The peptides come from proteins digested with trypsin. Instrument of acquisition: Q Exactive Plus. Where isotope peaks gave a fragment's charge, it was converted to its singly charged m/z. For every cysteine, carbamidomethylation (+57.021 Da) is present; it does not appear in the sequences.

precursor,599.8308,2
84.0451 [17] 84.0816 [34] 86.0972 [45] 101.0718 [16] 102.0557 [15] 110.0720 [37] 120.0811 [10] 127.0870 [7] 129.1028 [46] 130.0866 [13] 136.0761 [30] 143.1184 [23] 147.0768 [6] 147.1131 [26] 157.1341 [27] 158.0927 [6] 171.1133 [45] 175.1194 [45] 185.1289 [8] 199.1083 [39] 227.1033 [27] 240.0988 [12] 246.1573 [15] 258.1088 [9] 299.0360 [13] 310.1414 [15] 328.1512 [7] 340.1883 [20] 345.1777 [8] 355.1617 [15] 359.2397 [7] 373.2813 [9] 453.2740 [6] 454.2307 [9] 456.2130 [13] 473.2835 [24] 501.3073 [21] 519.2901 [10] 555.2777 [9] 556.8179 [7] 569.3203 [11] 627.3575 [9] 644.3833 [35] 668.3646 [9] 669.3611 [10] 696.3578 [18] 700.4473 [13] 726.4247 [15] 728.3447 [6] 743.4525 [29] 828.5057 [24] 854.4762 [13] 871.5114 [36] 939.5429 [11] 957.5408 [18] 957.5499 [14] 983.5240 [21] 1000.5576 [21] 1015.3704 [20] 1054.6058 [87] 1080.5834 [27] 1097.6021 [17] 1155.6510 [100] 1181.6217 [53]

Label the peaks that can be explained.
175.1194: y1
246.1573: y2
359.2397: y3
473.2835: y4
644.3833: y5
743.4525: y6
871.5114: y7
1000.5576: y8
1097.6021: y9
199.1083: b2
328.1512: b3
456.2130: b4
555.2777: b5
158.0927: y1-17
627.3575: y5-17
726.4247: y6-17
854.4762: y7-17
983.5240: y8-17
1080.5834: y9-17
310.1414: b3-18
171.1133: a2
355.1617: int PEQ
454.2307: int PEQV
84.0451: imm. E-18
86.0972: imm. L/I
101.0718: imm. Q
102.0557: imm. E

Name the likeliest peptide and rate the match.
TPEQVK[+43.0058]NIAR
How sure: 90%
Next best: none

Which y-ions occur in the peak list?
y1, y2, y3, y4, y5, y6, y7, y8 and y9.

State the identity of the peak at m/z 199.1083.
For m/z 199.1083, the assignment is b2: the first 2 residues (TP), charge 1+.

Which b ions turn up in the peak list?
b2, b3, b4 and b5.

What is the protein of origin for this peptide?
Transketolase (WP5S18C02_35110, A0A6S5KB60), residues 528 to 537 (other genes whose proteins hold it: 3).